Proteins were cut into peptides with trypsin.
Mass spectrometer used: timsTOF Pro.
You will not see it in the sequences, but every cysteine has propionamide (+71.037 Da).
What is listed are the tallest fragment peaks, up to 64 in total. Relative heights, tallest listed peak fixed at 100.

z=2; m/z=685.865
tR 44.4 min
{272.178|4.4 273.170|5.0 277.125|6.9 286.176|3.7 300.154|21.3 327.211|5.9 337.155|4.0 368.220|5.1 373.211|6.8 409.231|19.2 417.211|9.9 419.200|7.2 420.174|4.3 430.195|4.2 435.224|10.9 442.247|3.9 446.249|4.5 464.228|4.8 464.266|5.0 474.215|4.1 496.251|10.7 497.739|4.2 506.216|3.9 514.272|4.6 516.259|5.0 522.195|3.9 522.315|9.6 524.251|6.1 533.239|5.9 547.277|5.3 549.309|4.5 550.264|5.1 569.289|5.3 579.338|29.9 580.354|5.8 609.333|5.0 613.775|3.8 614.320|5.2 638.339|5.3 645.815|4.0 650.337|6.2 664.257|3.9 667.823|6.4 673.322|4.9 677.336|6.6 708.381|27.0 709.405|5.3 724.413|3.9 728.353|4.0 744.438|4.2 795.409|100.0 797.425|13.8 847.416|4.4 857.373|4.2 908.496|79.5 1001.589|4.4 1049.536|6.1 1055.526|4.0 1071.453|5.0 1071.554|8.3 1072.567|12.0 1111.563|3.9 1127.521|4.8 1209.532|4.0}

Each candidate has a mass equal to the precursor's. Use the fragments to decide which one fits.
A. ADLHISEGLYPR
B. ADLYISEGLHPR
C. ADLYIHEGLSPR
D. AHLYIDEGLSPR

Answer: B
In terms of matched b and y ions, the counts are 4 for A, 9 for B, 6 for C and 3 for D.

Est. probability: 0.99
Fragment matches:
ion	m/z
b3	300.154
y3	409.231
y4	522.315
y5	579.338
y11 2+	650.337
prec-NH3 2+	677.336
y6	708.381
y7	795.409
y8	908.496
y9	1071.554